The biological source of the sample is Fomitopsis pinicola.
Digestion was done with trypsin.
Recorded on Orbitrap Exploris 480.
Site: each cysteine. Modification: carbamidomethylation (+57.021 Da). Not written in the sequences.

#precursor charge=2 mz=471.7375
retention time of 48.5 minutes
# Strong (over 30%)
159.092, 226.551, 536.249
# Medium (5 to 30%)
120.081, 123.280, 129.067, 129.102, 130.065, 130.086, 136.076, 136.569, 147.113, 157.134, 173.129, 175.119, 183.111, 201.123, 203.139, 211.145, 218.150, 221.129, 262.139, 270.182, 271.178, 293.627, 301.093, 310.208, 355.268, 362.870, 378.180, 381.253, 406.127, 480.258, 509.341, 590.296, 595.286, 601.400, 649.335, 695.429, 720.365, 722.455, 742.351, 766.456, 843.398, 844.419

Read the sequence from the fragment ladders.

At charge 2+, a precursor m/z of 471.7375 gives a neutral mass of 941.460 Da.

The y-ion series, read from the C-terminus, with a start of 19.018 (water plus a proton):
y1 175.119: +156.101 = R
y 480.258: +305.139 = a gap, left open
y 595.286: +115.028 = D
y 742.351: +147.065 = F
y 843.398: +101.047 = T
Subtract the last y ion from the whole peptide (MH+): 99.07 = V

The steps fix VTFD[305.139]R, where a mass stands for residues that they leave open.

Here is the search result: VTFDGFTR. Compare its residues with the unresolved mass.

GFT weighs 305.138, for the gap of 305.139.
Its calculated mass is 941.461 Da, and the precursor gives 941.460.

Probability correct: 0.99
Peak assignments: y1 (175.119), y4 (480.258), y5 (595.286), y6 (742.351), y7 (843.398), b2 (201.123), b2-H2O (183.111), a2 (173.129), F immonium (120.081)
Likely also present: KPIVAWAIGTCAK [z=3] - y1 (147.113), y2 (218.150), y3 (378.180), y5 (536.249), y6 (649.335), b6 (695.429), b7 (766.456)